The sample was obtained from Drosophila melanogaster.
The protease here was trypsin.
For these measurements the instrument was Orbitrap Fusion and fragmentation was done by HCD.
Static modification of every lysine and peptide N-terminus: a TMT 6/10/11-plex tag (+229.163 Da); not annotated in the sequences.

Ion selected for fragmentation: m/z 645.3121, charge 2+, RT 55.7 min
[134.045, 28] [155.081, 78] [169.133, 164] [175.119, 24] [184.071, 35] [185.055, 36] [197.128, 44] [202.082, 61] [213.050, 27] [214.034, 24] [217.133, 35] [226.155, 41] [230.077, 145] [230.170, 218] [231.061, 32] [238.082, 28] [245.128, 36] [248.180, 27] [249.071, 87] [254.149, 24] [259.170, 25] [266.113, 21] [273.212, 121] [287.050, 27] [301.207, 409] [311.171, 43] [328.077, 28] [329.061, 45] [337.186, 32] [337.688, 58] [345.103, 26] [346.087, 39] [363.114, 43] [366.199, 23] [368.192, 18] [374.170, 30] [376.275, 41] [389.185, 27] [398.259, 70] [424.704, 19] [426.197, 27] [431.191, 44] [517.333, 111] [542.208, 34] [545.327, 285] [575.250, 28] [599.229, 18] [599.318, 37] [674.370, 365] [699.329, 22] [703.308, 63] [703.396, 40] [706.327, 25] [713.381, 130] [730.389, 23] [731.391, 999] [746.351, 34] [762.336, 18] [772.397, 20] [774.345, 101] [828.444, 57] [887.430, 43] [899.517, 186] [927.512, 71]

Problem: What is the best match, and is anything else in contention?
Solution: APFEGPVNDD - 0.99

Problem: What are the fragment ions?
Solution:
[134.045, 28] [y1] [155.081, 78] [internal GP] [169.133, 164] [internal PV-CO] [175.119, 24] [?] [184.071, 35] [?] [185.055, 36] [?] [197.128, 44] [internal PV] [202.082, 61] [internal ND-CO] [213.050, 27] [?] [214.034, 24] [?] [217.133, 35] [internal PF-CO] [226.155, 41] [?] [230.077, 145] [internal ND] [230.170, 218] [tag ion] [231.061, 32] [y2-H2O] [238.082, 28] [?] [245.128, 36] [internal PF] [248.180, 27] [?] [249.071, 87] [y2] [254.149, 24] [internal GPV] [259.170, 25] [?] [266.113, 21] [?] [273.212, 121] [a1] [287.050, 27] [?] [301.207, 409] [b1] [311.171, 43] [internal PVN] [328.077, 28] [?] [329.061, 45] [?] [337.186, 32] [?] [337.688, 58] [?] [345.103, 26] [y3-H2O] [346.087, 39] [y3-NH3] [363.114, 43] [y3] [366.199, 23] [?] [368.192, 18] [internal GPVN] [374.170, 30] [internal PFE] [376.275, 41] [?] [389.185, 27] [?] [398.259, 70] [b2] [424.704, 19] [?] [426.197, 27] [internal PVND] [431.191, 44] [internal PFEG] [517.333, 111] [a3] [542.208, 34] [y5-NH3] [545.327, 285] [b3] [575.250, 28] [?] [599.229, 18] [y6-NH3] [599.318, 37] [?] [674.370, 365] [b4] [699.329, 22] [?] [703.308, 63] [?] [703.396, 40] [a5] [706.327, 25] [?] [713.381, 130] [b5-H2O] [730.389, 23] [?] [731.391, 999] [b5] [746.351, 34] [?] [762.336, 18] [?] [772.397, 20] [?] [774.345, 101] [?] [828.444, 57] [b6] [887.430, 43] [?] [899.517, 186] [a7] [927.512, 71] [b7]

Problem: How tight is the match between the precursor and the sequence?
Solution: Taking 645.3142 as the calculated m/z, the error equals -3.2 ppm.

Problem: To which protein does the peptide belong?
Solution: Endonuclease G inhibitor, isoform A (EndoGI, Q9V3V9), residues 350 to 359.

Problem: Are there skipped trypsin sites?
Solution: None.

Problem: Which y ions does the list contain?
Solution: y1, y2 and y3.